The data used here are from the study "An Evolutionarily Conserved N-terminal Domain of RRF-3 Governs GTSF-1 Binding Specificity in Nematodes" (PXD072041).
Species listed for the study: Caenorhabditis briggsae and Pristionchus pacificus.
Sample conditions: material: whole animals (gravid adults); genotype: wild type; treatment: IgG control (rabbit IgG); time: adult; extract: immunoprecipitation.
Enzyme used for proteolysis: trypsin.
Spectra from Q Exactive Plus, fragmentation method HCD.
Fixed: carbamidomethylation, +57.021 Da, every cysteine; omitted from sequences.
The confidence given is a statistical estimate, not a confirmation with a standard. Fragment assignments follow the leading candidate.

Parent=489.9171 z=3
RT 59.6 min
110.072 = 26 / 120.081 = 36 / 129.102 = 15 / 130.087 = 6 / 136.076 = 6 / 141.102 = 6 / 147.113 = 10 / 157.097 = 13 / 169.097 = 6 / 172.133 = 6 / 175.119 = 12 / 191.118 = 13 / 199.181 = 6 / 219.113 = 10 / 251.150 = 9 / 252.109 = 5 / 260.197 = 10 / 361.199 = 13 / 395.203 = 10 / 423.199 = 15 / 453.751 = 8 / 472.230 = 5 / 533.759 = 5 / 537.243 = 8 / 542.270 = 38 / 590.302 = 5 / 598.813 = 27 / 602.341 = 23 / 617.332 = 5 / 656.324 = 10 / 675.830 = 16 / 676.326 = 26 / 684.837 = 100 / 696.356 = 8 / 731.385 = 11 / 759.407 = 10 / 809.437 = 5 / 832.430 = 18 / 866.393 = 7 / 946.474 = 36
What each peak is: y1 175.119 | y2 361.199 | y4 602.341 | y5 731.385 | y6 832.430 | y7 946.474 | y8^2 542.270 | y9^2 598.813 | y10^2 656.324 | y11^2 684.837 | b2 157.097 | b8 866.393 | y3-NH3 472.230 | y8-NH3^2 533.759 | y9-NH3^2 590.302 | y11-H2O^2 675.830 | y11-NH3^2 676.326 | a2 129.102 | LH internal 251.150 | HN internal 252.109 | GDLH internal 423.199 | immonium H 110.072
Proposed peptides:
#1 VGDLHNTEIQWR (99%)
Modified residues: none
Elemental formula: C64H98N20O20
Calculated monoisotopic mass: 1466.7266 Da
Matched intensity: 72%
Bonds covered: 10 of 11
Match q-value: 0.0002
Source protein: Tetratricopeptide repeat-containing protein (WBGene00118401, A0A2A6CA70)
Observed mass: 1466.729 Da
Residues whose order the peaks leave open: I9-Q10